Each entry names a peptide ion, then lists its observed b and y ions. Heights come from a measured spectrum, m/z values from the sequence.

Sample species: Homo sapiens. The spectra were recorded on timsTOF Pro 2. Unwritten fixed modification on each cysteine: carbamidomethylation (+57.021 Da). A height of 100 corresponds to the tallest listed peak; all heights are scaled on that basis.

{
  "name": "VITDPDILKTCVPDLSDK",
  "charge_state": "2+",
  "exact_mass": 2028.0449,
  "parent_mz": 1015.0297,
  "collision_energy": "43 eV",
  "peaks": [[262.140, 72, "y2"], [314.207, 100, "b3"], [349.172, 97, "y3"], [674.336, 62, "y6"], [754.398, 51, "b7"], [995.577, 43, "b9"], [1162.577, 62, "y10"], [1355.724, 33, "b12"], [1600.825, 7, "y14"]]
}

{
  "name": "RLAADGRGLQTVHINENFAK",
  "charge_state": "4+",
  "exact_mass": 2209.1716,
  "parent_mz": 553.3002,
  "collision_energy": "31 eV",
  "peaks": [[218.150, 20, "y2"], [270.192, 19, "b2"], [365.218, 21, "y3"], [455.764, 27, "b9^2+"], [479.261, 8, "y4"], [486.749, 22, "y8^2+"], [519.794, 44, "b10^2+"], [527.294, 36, "b5"], [570.318, 41, "b11^2+"], [584.315, 19, "b6"], [586.807, 14, "y10^2+"], [608.304, 12, "y5"], [619.852, 100, "b12^2+"], [650.836, 15, "y11^2+"], [688.381, 32, "b13^2+"], [722.347, 13, "y6"], [744.923, 20, "b14^2+"], [801.945, 20, "b15^2+"], [835.431, 23, "y7"], [866.466, 20, "b16^2+"], [923.488, 7, "b17^2+"], [971.000, 21, "y18^2+"], [972.490, 10, "y8"], [1071.558, 10, "y9"], [1139.628, 9, "b11"], [1172.606, 8, "y10"]]
}

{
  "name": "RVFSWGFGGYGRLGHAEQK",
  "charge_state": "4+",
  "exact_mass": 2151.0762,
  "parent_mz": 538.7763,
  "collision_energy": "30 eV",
  "peaks": [[256.177, 15, "b2"], [275.171, 15, "y2"], [367.193, 14, "b6^2+"], [403.245, 28, "b3"], [404.214, 5, "y3"], [469.238, 15, "b8^2+"], [475.251, 16, "y4"], [490.277, 39, "b4"], [498.273, 17, "y9^2+"], [579.804, 15, "y10^2+"], [608.315, 38, "y11^2+"], [612.310, 13, "y5"], [636.826, 100, "y12^2+"], [669.331, 7, "y6"], [676.357, 14, "b5"], [710.360, 51, "y13^2+"], [733.378, 66, "b6"], [738.871, 53, "y14^2+"], [742.383, 4, "b13^2+"], [770.894, 12, "b14^2+"], [782.416, 11, "y7"], [839.423, 1, "b15^2+"], [874.942, 8, "b16^2+"], [875.426, 18, "y16^2+"], [880.446, 12, "b7"], [937.468, 5, "b8"], [938.517, 7, "y8"], [948.961, 10, "y17^2+"], [994.489, 7, "b9"], [995.538, 7, "y9"], [998.495, 3, "y18^2+"], [1003.493, 6, "b18^2+"], [1157.553, 2, "b10"], [1158.601, 4, "y10"], [1272.644, 6, "y12"], [1419.713, 6, "y13"]]
}

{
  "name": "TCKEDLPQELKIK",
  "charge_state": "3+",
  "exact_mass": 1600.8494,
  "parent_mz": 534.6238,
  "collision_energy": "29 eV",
  "peaks": [[388.292, 68, "y3"], [390.181, 58, "b3"], [428.269, 88, "y7^2+"], [484.811, 91, "y8^2+"], [519.223, 92, "b4"], [630.419, 62, "y5"], [634.250, 100, "b5"], [670.893, 56, "y11^2+"], [671.837, 65, "b11^2+"], [747.334, 48, "b6"], [750.908, 6, "y12^2+"], [758.477, 31, "y6"], [855.530, 51, "y7"], [1083.641, 61, "y9"]]
}

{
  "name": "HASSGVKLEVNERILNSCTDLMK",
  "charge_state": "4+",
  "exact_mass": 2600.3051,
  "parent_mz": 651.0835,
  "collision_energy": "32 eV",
  "peaks": [[278.153, 49, "y2"], [391.237, 81, "y3"], [607.312, 100, "y5"], [667.352, 100, "b7"], [1106.045, 59, "b20^2+"], [1162.587, 65, "b21^2+"]]
}

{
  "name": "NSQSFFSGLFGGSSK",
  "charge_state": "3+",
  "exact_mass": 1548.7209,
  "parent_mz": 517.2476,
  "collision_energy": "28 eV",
  "peaks": [[234.145, 9, "y2"], [330.141, 37, "b3"], [348.190, 49, "y7^2+"], [417.173, 16, "b4"], [435.220, 100, "y5"], [564.241, 29, "b5"], [582.288, 68, "y6"], [695.372, 23, "y7"], [711.310, 25, "b6"], [752.394, 22, "y8"], [798.342, 30, "b7"], [839.426, 25, "y9"], [968.447, 15, "b9"], [986.494, 25, "y10"], [1133.563, 23, "y11"]]
}

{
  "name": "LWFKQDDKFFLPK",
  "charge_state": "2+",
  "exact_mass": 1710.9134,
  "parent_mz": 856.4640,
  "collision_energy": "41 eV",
  "peaks": [[244.166, 73, "y2"], [300.171, 100, "b2"], [894.508, 84, "y7"], [1009.535, 52, "y8"], [1265.689, 57, "y10"], [1355.678, 41, "b10"], [1468.762, 87, "b11"]]
}

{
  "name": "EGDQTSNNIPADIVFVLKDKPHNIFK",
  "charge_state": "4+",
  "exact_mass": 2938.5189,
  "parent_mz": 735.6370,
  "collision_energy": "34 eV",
  "peaks": [[302.098, 13, "b3"], [407.265, 21, "y3"], [531.205, 6, "b5"], [563.822, 34, "y9^2+"], [618.237, 21, "b6"], [620.364, 26, "y10^2+"], [658.367, 24, "y5"], [669.898, 31, "y11^2+"], [732.279, 19, "b7"], [743.432, 21, "y12^2+"], [755.420, 19, "y6"], [792.967, 15, "y13^2+"], [846.322, 13, "b8"], [849.509, 21, "y14^2+"], [883.515, 19, "y7"], [907.022, 20, "y15^2+"], [942.541, 27, "y16^2+"], [959.406, 6, "b9"], [991.067, 100, "y17^2+"], [998.542, 20, "y8"], [1047.609, 13, "y18^2+"], [1056.459, 27, "b10"], [1126.637, 16, "y9"], [1584.926, 4, "y13"]]
}

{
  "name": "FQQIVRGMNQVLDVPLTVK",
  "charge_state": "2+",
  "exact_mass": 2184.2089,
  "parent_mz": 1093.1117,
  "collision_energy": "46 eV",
  "peaks": [[557.366, 59, "y5"], [656.434, 100, "y6"], [771.461, 29, "y7"], [829.468, 80, "b7"], [1074.551, 71, "b9"], [1628.858, 46, "b14"]]
}

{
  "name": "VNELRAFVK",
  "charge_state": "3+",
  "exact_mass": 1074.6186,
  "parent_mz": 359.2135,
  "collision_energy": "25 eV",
  "peaks": [[246.181, 100, "y2"], [393.250, 56, "y3"], [488.782, 68, "y8^2+"], [620.388, 77, "y5"], [683.383, 59, "b6"], [733.472, 67, "y6"], [830.452, 34, "b7"]]
}

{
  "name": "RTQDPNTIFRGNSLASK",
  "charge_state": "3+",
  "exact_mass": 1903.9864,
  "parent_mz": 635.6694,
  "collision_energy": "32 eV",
  "peaks": [[463.738, 30, "b8^2+"], [501.242, 100, "b4"], [546.812, 38, "y10^2+"], [615.323, 44, "b10^2+"], [676.362, 29, "y7"], [700.855, 41, "b12^2+"], [702.883, 52, "y13^2+"], [712.337, 42, "b6"], [744.371, 28, "b13^2+"], [760.397, 39, "y14^2+"], [800.913, 36, "b14^2+"], [813.385, 10, "b7"], [832.464, 17, "y8"], [836.432, 39, "b15^2+"], [874.950, 14, "y16^2+"], [879.948, 90, "b16^2+"]]
}